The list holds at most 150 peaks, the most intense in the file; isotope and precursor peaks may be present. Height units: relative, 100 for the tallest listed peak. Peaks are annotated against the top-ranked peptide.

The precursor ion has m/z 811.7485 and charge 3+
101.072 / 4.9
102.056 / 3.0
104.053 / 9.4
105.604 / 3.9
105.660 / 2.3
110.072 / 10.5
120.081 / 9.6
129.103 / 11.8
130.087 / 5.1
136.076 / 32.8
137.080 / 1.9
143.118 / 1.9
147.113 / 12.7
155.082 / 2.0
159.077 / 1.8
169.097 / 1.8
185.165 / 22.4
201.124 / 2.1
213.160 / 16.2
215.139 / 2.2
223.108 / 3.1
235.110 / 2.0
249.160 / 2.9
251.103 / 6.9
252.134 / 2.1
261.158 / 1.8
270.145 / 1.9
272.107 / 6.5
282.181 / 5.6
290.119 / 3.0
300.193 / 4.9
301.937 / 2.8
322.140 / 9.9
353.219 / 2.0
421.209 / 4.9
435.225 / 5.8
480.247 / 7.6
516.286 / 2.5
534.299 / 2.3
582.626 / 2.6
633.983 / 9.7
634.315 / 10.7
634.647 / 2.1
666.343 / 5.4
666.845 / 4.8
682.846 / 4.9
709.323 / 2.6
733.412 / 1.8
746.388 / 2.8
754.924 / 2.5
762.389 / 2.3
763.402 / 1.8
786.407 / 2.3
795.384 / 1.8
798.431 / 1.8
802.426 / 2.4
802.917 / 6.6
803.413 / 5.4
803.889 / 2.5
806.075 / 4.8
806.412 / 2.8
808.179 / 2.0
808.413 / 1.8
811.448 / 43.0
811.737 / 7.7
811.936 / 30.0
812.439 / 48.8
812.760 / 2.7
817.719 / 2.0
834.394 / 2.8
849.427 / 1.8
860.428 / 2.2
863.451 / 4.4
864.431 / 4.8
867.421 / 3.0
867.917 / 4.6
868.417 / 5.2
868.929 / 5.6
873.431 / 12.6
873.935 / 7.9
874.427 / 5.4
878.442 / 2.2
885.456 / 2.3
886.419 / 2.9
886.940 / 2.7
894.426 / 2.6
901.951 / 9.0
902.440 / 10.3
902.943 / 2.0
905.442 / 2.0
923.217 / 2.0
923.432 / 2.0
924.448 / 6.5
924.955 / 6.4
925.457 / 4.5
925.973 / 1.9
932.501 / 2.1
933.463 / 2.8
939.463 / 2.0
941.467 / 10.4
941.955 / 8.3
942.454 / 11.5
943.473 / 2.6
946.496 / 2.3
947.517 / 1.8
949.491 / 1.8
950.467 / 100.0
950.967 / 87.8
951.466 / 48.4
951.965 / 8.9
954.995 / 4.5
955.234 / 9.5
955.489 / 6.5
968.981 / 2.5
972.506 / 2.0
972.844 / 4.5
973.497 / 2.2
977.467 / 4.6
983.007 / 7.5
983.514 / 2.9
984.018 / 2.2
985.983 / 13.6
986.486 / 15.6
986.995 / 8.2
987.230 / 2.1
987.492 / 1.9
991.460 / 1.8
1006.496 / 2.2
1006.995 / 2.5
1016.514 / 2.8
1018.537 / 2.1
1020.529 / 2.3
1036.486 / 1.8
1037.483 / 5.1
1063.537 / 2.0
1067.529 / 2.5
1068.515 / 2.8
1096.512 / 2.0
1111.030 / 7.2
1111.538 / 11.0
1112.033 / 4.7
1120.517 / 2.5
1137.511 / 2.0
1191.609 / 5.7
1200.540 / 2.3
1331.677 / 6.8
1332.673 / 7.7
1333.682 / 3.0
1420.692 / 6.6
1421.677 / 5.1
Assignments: 147.11 y1, 932.50 y8, 1191.61 y10, 1420.69 y12, 873.43 y15^2, 901.95 y16^2, 950.47 y17^2, 985.98 y18^2, 1067.53 y19^2, 1111.03 y20^2, 213.16 b2, 300.19 b3, 534.30 b5, 129.10 y1-H2O, 130.09 y1-NH3, 864.43 y15-H2O^2, 941.47 y17-H2O^2, 941.96 y17-NH3^2, 977.47 y18-NH3^2, 282.18 b3-H2O, 516.29 b5-H2O, 185.17 a2, 806.08 precursor-NH3^3, 811.74 precursor^3, 155.08 internal-PG, 169.10 internal-AP, 201.12 internal-LS, 223.11 internal-SY-CO, 235.11 internal-YA, 251.10 internal-SY, 252.13 internal-PGP, 322.14 internal-SYA, 435.23 internal-LSYA, 480.25 internal-PGPLD, 101.07 Q immonium, 102.06 E immonium, 104.05 M immonium, 136.08 Y immonium, 137.08 Y immonium M+1, 806.41 precursor-NH3^3 M+1, 873.94 y15^2 M+1, 942.45 y17-NH3^2 M+1, 950.97 y17^2 M+1, 951.47 y17^2 M+2, 951.97 y17^2 M+3, 986.49 y18^2 M+1, 987.00 y18^2 M+2, 987.49 y18^2 M+3, 1111.54 y20^2 M+1, 1112.03 y20^2 M+2
Peptide matches:
* VLSYAPGPLDNDMQQLARETSK - 90%
Mods: none
Calculated monoisotopic mass: 2432.2006 Da
Protein: Sepiapterin reductase (Spr, Q64105)
Taxon: Mus musculus
Measured neutral mass: 2432.224 Da

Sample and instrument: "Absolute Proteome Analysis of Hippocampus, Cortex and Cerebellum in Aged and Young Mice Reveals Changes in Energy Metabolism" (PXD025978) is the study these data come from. The sample was prepared from Mus musculus. Enzyme: trypsin. Instrument = Q Exactive HF; fragmentation = HCD.